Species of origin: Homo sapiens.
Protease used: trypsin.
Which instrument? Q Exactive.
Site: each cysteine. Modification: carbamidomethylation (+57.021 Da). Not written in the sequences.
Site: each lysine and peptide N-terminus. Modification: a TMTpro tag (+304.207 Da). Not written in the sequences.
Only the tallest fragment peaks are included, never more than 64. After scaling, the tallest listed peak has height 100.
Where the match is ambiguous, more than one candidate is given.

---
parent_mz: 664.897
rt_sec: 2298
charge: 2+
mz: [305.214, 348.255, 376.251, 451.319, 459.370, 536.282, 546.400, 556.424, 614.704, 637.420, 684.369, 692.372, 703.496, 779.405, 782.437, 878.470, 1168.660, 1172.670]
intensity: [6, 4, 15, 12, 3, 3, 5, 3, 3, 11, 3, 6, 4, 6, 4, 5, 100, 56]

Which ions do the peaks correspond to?
305.21 is cleaved tag, 348.26 is a1, 376.25 is b1, 451.32 is y1, 536.28 is b2, 637.42 is y3, 692.37 is b4, 779.41 is b5, 878.47 is b6

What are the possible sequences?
{"ACGVSVK": "99%"}

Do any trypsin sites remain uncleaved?
No missed sites.

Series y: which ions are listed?
y1 and y3.